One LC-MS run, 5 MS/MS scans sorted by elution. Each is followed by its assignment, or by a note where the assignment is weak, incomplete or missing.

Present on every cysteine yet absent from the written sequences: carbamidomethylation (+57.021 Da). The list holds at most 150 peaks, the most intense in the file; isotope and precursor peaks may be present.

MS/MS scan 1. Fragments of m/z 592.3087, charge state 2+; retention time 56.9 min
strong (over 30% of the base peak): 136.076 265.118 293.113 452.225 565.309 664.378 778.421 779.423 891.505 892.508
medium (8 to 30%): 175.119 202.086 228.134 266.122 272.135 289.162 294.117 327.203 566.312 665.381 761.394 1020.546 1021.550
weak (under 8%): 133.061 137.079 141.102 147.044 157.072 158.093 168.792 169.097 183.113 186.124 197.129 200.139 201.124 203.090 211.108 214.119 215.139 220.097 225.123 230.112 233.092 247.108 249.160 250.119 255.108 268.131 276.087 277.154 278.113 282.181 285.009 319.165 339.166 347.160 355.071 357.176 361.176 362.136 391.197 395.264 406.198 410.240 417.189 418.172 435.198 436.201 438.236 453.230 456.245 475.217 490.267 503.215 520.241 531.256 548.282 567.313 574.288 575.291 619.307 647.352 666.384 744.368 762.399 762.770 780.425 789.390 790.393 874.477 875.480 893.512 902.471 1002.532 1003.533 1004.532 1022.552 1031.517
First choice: YEINVLYNR
Posterior probability: 99%
Peak assignments: 136.076 [immonium Y], 137.079 [immonium Y M+1], 158.093 [y1-NH3], 175.119 [y1], 186.124 [int. NV-CO], 200.139 [int. IN-CO], 214.119 [int. NV], 228.134 [int. IN], 249.160 [int. LY-CO], 250.119 [int. YN-CO], 265.118 [a2], 266.122 [a2 M+1], 272.135 [y2-NH3], 277.154 [int. LY], 278.113 [int. YN], 289.162 [y2], 293.113 [b2], 294.117 [b2 M+1], 327.203 [int. INV], 339.166 [int. EIN-H2O], 357.176 [int. EIN], 391.197 [int. LYN], 406.198 [b3], 435.198 [y3-NH3], 436.201 [y3-NH3 M+1], 452.225 [y3], 453.230 [y3 M+1], 456.245 [int. EINV], 490.267 [int. NVLY], 503.215 [b4-NH3], 520.241 [b4], 548.282 [y4-NH3], 565.309 [y4], 566.312 [y4 M+1], 567.313 [y4 M+2], 619.307 [b5], 647.352 [y5-NH3], 664.378 [y5], 665.381 [y5 M+1], 666.384 [y5 M+2], 761.394 [y6-NH3], 762.399 [y6-NH3 M+1], 778.421 [y6], 779.423 [y6 M+1], 780.425 [y6 M+2], 874.477 [y7-NH3], 875.480 [y7-NH3 M+1], 891.505 [y7], 892.508 [y7 M+1], 893.512 [y7 M+2], 1002.532 [y8-H2O], 1020.546 [y8], 1021.550 [y8 M+1], 1022.552 [y8 M+2]

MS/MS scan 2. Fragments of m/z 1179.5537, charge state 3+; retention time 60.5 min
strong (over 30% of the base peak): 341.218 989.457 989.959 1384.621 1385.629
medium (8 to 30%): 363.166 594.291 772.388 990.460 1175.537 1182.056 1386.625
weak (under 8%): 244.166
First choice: EVSTVSESVQEPLSSPPQEAAPEEEQSQSEPPK
Posterior probability: 60%
Other contenders: another sequence or form (40%)
Peak assignments: 244.166 [y2], 341.218 [y3], 594.291 [int. PPQEAA], 772.388 [y7], 989.457 [y18++], 989.959 [y18++ M+1], 990.460 [y18++ M+2], 1175.537 [b11], 1384.621 [y12], 1385.629 [y12 M+1], 1386.625 [y12 M+2]

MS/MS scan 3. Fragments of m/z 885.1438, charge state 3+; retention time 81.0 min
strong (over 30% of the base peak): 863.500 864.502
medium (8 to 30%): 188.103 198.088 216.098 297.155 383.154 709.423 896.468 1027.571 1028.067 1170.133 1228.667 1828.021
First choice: NTVGEVGDVITIQVHDIPGPPTGPIK
Posterior probability: 60%
Other contenders: another sequence or form (40%)
Peak assignments: 188.103 [a2], 198.088 [b2-H2O], 216.098 [b2], 297.155 [b3-H2O], 709.423 [y7], 863.500 [y9], 864.502 [y9 M+1], 1027.571 [y20++], 1028.067 [y20++ M+1], 1170.133 [y23++], 1228.667 [y12]

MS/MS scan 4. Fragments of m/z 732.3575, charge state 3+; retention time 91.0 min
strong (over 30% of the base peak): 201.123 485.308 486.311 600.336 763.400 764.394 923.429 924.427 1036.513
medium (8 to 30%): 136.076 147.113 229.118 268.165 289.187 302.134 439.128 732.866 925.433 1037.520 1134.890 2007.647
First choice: DLQTEASLDSVLCYDPVAAK
Posterior probability: 90%
Peak assignments: 136.076 [immonium Y], 147.113 [y1], 201.123 [a2], 229.118 [b2], 268.165 [int. PVA], 289.187 [y3], 302.134 [int. TEA], 439.128 [int. CYD], 485.308 [y5], 486.311 [y5 M+1], 600.336 [y6], 763.400 [y7], 923.429 [y8], 924.427 [y8 M+1], 925.433 [y8 M+2], 1036.513 [y9], 1037.520 [y9 M+1]

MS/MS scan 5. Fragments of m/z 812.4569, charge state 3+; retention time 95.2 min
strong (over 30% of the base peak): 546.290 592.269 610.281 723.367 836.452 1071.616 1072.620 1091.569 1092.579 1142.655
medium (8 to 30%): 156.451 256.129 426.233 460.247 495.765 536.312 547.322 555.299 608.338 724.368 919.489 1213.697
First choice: EHETIILTATIAAPSVAAVTWLK
Posterior probability: 90%
Peak assignments: 256.129 [int. APS], 426.233 [int. PSVAA], 460.247 [b8-H2O++], 495.765 [b9-H2O++], 536.312 [y10++], 546.290 [b10-H2O++], 547.322 [y4], 555.299 [b10++], 592.269 [b5-H2O], 610.281 [b5], 723.367 [b6], 724.368 [b6 M+1], 836.452 [b7], 919.489 [b8-H2O], 1071.616 [y10], 1072.620 [y10 M+1], 1091.569 [b10-H2O], 1092.579 [b10-H2O M+1], 1142.655 [y11], 1213.697 [y12]

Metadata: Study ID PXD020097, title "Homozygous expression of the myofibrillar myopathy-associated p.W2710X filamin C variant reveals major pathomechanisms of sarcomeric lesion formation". The material is from Mus musculus. Conditions of this sample: material: soleus muscle fiber sarcoplasm, laser-microdissected; extract: tryptic digest. Digestion was done with trypsin. The spectra were recorded on Q Exactive.